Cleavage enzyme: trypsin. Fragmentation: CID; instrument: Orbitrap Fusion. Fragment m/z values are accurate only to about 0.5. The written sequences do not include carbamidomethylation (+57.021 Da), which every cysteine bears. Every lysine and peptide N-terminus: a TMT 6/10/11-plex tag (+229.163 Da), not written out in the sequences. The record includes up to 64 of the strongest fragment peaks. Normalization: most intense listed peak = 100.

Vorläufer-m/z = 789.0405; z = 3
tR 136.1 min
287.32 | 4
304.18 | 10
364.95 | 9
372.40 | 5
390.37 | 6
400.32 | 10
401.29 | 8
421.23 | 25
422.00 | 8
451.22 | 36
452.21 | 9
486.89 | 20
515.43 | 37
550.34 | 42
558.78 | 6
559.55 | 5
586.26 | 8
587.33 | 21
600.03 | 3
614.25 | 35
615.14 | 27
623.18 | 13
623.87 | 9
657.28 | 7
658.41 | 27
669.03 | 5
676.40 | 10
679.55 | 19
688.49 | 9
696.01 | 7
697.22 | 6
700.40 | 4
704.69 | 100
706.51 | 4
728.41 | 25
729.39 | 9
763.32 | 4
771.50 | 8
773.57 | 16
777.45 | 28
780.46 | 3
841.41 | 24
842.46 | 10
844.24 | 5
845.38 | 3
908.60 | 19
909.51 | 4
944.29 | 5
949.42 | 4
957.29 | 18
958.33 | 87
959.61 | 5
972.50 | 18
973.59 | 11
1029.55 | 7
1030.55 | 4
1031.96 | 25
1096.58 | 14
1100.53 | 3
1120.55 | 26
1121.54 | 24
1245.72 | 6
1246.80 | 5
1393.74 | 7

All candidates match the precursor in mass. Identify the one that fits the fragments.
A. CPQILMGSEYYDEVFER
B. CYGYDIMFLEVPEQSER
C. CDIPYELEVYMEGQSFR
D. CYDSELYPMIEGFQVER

Choice A, CPQILMGSEYYDEVFER. b and y ions matched: 17 for A, 6 for B, 6 for C and 2 for D.

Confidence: confident, 99%
Fragment assignments: 304.18 = y2, 364.95 = b4^2, 390.37 = b1, 421.23 = b5^2, 451.22 = y3, 452.21 = y3 isotope, 515.43 = b7^2, 550.34 = y4, 558.78 = b8^2, 587.33 = a3, 614.25 = b9-H2O^2, 623.18 = b9^2, 669.03 = y10^2, 679.55 = y5, 688.49 = y11-H2O^2, 696.01 = b10-H2O^2, 700.40 = a4, 704.69 = b10^2, 728.41 = b4, 729.39 = b4 isotope, 777.45 = b11-H2O^2 or y6-NH3, 841.41 = b5, 842.46 = b5 isotope, 908.60 = b13^2, 957.29 = y7, 958.33 = b14^2, 972.50 = b6, 973.59 = b6 isotope, 1029.55 = b7, 1030.55 = b7 isotope, 1031.96 = b15^2, 1120.55 = y8, 1245.72 = b9, 1246.80 = b9 isotope, 1393.74 = y11